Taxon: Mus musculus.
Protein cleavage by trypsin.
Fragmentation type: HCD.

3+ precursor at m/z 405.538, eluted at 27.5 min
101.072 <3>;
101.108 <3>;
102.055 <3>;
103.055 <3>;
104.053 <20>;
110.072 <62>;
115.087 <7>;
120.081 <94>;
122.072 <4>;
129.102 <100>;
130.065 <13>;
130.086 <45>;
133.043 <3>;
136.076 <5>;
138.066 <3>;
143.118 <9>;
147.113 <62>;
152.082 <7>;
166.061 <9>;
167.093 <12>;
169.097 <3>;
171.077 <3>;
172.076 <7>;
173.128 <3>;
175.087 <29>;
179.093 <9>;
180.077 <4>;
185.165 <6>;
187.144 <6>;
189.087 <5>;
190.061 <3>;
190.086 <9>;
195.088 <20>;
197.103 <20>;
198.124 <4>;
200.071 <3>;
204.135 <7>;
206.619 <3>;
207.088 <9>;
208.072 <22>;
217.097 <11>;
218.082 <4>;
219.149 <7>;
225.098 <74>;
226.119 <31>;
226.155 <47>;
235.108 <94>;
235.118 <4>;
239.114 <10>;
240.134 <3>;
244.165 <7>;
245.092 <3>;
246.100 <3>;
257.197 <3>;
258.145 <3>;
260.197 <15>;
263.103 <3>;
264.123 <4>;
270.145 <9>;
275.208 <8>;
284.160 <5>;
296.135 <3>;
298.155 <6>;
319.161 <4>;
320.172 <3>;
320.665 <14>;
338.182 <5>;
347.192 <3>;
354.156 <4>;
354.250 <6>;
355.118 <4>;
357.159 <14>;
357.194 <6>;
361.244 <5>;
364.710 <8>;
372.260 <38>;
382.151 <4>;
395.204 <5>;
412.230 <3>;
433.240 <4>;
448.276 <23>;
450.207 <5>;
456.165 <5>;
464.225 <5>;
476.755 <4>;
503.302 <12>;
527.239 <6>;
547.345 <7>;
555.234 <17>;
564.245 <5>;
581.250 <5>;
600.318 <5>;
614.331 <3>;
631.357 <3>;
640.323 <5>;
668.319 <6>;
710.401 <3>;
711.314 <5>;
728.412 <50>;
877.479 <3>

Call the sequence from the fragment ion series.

Precursor at m/z 405.538 and 3+, hence neutral mass 1213.592 Da.

Here is the y series, read from the C-terminus and starting from water plus a proton (19.018):
y1 147.113: +128.095 = K
y2 275.208: +128.095 = K
y3 372.260: +97.052 = P
y4 503.302: +131.042 = M
y5 631.357: +128.055 = Q
y6 728.412: +97.055 = P
The gap from the last y ion to the whole peptide (MH+) is 486.19, which corresponds to an open gap

The steps fix [486.19 Da]PQMPKK, where a mass stands for residues that they leave open.

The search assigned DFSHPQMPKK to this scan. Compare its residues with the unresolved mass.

DFSH weighs 486.186, for the gap of 486.19.
Whole peptide: calculated 1213.591 Da, measured 1213.592.

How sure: 0.99
Explained peaks: 101.07 = Q immonium; 101.11 = K immonium; 104.05 = M immonium; 110.07 = H immonium; 120.08 = F immonium; 129.10 = y_1-H2O+; 130.09 = y_1-NH3+; 147.11 = y_1+; 235.11 = a_2+; 245.09 = b_2-H2O+; 257.20 = y_2-H2O+; 263.10 = b_2+; 275.21 = y_2+; 354.25 = y_3-H2O+; 357.16 = int(PQM); 357.19 = int(MPK); 364.71 = y_6++; 372.26 = y_3+; 433.24 = y_7++; 450.21 = int(SHPQ); 476.76 = y_8++; 503.30 = y_4+; 614.33 = y_5-NH3+; 631.36 = y_5+; 728.41 = y_6+
Further peaks fit a co-eluting peptide: VTHGC(cam)IVSTIK [z=3] - 260.20 = y_2+; 338.18 = b_3+; 361.24 = y_3+; 395.20 = b_4+; 448.28 = y_4+; 547.35 = y_5+; 555.23 = b_5+; 668.32 = b_6+; 877.48 = y_8+